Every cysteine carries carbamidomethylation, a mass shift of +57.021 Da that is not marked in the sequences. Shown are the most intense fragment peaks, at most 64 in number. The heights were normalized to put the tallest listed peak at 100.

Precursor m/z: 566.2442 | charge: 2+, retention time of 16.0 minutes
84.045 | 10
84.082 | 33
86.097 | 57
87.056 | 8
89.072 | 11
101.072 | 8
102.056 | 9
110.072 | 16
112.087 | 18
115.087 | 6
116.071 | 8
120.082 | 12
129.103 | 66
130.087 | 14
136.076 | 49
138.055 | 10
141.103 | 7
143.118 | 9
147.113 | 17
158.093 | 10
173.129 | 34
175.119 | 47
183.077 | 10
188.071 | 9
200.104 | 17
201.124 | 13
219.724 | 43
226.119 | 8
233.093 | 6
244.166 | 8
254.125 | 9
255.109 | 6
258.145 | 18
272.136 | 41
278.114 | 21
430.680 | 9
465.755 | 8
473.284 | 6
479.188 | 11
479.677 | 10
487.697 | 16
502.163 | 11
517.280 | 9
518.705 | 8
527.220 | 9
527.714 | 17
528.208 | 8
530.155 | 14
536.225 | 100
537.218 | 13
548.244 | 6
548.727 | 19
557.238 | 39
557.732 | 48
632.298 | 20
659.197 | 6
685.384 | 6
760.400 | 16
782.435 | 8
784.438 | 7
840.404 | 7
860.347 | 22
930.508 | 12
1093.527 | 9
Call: AQYEEIANR with a potassium ion in place of a proton (+37.956 Da); the site is not settled
Chance of being right: 0.90
Source protein: Keratin, type II cytoskeletal 5 (KRT5, P13647)
Measured neutral mass: 1130.474 Da
Ions assigned: 86.097 [imm(L/I)]; 136.076 [imm(Y)]; 557.732 [parent-17^2]; 175.119 [y1]; 272.136 [y2-17]; 557.238 [parent-18^2]; 112.087 [imm(R-17)]; 200.104 [b2]; 530.155 [b4]; 84.045 [imm(E-18)]; 158.093 [y1-17]; 183.077 [b2-17]; 102.056 [imm(E)]; 87.056 [imm(N)]; 101.072 [imm(Q)]; 659.197 [b5]; 473.284 [y4]

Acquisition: Sampled organism(s): Plasmodium falciparum 3D7. The sample: material: parasite lysate (asexual erythrocytic stages); genotype: GFP-expressing control; treatment: GFP-Trap immunoprecipitation; time: asynchronous culture; medium: RPMI 1640-albumax with human erythrocytes; extract: GFP-Trap eluate, in-gel tryptic digest. The proteins underwent trypsin digestion. These are HCD spectra acquired on Q Exactive HF.